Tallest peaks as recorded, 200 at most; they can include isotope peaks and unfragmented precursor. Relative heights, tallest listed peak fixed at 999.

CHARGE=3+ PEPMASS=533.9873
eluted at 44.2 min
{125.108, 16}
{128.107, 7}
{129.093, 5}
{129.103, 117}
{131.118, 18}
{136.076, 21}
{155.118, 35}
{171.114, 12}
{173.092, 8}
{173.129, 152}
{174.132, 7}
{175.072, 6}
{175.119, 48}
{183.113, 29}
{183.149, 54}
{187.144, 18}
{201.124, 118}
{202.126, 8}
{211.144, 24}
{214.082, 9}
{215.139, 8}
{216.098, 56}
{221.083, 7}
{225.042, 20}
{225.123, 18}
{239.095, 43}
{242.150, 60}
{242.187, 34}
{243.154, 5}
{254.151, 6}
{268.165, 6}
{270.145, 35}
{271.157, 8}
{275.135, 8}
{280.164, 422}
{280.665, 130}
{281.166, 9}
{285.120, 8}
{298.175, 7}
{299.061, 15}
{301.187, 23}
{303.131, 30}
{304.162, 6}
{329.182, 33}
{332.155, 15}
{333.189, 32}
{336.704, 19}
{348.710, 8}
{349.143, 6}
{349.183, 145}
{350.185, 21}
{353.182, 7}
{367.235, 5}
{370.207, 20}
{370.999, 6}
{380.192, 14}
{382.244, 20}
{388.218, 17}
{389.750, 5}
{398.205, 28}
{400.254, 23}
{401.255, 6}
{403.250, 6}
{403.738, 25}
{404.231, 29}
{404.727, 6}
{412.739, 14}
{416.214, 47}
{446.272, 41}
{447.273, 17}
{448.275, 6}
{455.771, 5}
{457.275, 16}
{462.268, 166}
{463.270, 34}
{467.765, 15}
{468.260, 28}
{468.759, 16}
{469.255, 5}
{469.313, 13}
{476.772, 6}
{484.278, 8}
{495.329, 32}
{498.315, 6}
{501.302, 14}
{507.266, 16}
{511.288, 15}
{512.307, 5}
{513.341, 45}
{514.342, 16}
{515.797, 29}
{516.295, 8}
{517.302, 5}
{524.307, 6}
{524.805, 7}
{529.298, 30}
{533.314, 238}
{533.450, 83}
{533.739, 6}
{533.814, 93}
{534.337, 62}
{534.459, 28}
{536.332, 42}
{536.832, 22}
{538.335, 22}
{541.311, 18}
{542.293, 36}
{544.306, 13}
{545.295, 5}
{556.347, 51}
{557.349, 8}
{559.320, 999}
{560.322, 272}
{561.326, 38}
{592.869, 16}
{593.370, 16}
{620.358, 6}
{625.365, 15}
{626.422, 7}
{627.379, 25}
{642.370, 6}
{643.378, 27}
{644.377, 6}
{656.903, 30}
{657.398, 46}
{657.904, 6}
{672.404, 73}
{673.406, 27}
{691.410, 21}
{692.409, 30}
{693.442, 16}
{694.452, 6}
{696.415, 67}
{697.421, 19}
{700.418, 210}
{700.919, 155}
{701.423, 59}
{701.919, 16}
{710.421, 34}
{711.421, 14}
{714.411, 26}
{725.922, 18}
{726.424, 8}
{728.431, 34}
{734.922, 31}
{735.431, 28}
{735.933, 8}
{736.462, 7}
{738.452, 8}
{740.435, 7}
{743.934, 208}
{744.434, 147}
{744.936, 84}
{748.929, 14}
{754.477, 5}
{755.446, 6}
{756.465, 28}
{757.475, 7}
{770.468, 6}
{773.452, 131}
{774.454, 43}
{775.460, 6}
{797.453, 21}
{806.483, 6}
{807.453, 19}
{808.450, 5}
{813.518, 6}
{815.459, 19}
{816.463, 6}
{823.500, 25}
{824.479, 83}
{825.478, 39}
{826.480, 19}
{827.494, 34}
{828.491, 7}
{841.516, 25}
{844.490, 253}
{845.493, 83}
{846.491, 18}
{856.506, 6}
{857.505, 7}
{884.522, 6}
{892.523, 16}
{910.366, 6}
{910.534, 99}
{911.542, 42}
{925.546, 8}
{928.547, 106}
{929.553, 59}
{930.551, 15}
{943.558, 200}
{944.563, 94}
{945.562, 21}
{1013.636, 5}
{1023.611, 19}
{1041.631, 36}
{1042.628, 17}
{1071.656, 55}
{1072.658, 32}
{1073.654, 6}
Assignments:
171.114,int(VA)
173.092,int(AT)
173.129,a2
174.132,a2 isotope
175.072,int(SS)
175.119,y1
183.113,b2-H2O
183.149,int(LP-CO)
187.144,int(TL-CO)
201.124,b2
202.126,b2 isotope
211.144,int(LP)
215.139,int(TL)
216.098,int(SGA)
242.187,int(LK)
270.145,b3-H2O
271.157,y5-H2O++
280.164,y5++
280.665,y5++ isotope
281.166,y5++ 2nd isotope
298.175,int(PLS)
303.131,int(SSGA)
329.182,int(SGAL)
332.155,y3-NH3
336.704,y6++
349.183,y3
350.185,y3 isotope
388.218,a5
398.205,b5-H2O
400.254,int(KVAT)
401.255,int(KVAT) isotope
416.214,b5
455.771,b10-H2O++
462.268,y4
463.270,y4 isotope
501.302,a6
511.288,b6-H2O
529.298,b6
536.332,y10++
536.832,y10++ isotope
541.311,y5-H2O
542.293,y5-NH3
559.320,y5
560.322,y5 isotope
561.326,y5 2nd isotope
592.869,y11++
593.370,y11++ isotope
656.903,y13++
657.398,b7
672.404,y6
673.406,y6 isotope
691.410,y14-H2O++
700.418,y14++
700.919,y14++ isotope
701.423,y14++ 2nd isotope
701.919,y14++ 3rd isotope
734.922,y15-H2O++
738.452,b8-H2O
743.934,y15++
744.434,y15++ isotope
744.936,y15++ 2nd isotope
755.446,y7-H2O
756.465,b8
757.475,b8 isotope
773.452,y7
774.454,y7 isotope
775.460,y7 2nd isotope
827.494,b9
828.491,b9 isotope
844.490,y8
845.493,y8 isotope
846.491,y8 2nd isotope
910.534,b10-H2O
911.542,b10-H2O isotope
925.546,y9-H2O
928.547,b10
929.553,b10 isotope
930.551,b10 2nd isotope
943.558,y9
944.563,y9 isotope
945.562,y9 2nd isotope
1013.636,a11
1041.631,b11
1042.628,b11 isotope
1071.656,y10
1072.658,y10 isotope
1073.654,y10 2nd isotope
Assignment: LSSGALKVATLPLSSR (0.99)
Mods: none | Elemental formula: C70H126N20O22 | Calculated monoisotopic mass: 1598.9356 Da | Precursor mass error: +2.8 ppm | Explained intensity: 71% | Cleavages seen: 13 of 15 | Protein match: DNA-binding protein RFX5 (RFX5, P48382) | Position in protein: 355-370 | Observed mass: 1598.940 Da
Looks chimeric with: LQQHLISAR, 2+, precursor 533.31. Ions: b2 242.150, y3 333.189, b3 370.207, y4 446.272, b4 507.266, y6 696.415, y7 824.479

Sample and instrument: Species sampled: Homo sapiens. Proteins were digested with trypsin. Fragmentation = HCD.